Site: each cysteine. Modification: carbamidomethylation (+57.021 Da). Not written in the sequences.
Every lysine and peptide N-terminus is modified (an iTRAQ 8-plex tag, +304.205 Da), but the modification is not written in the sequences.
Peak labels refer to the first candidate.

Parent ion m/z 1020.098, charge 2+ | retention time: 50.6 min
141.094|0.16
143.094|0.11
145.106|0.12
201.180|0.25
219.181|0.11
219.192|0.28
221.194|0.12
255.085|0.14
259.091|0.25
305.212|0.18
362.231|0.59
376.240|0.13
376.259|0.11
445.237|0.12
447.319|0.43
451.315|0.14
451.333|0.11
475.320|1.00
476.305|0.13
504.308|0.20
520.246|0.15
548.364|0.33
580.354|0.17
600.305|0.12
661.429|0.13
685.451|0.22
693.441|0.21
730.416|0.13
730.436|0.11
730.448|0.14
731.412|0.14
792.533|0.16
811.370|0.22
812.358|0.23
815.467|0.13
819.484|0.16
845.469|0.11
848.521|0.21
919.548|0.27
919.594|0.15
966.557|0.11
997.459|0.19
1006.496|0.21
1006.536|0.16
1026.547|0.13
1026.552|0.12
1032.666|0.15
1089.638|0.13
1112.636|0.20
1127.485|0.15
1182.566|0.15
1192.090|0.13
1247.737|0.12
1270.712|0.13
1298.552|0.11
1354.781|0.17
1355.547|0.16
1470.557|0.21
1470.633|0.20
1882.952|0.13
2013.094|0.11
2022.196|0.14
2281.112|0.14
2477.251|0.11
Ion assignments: [(305.212, "tag ion"), (362.231, "b1"), (447.319, "a2"), (451.315, "y1"), (475.320, "b2"), (504.308, "y6^2+"), (580.354, "y2"), (685.451, "b4"), (693.441, "y3"), (848.521, "b5"), (919.548, "b6"), (1247.737, "b9"), (1354.781, "y9")]
Sequence: GLPIYAISQVLEK (99%)
Explained intensity: 33%
Bond coverage: 10 of 12
Observed mass: 2038.181 Da
Stretches of unproven order: P3-I4, S8-Q9

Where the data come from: The sample was prepared from Arachis hypogaea. Sample details: run type: fraction series; material: shell; extract: high-pH reversed-phase peptide fraction; itraq channels: mixed treatment conditions. Peptides were produced with trypsin as the protease. The mass spectrometer used for acquisition was TripleTOF 5600.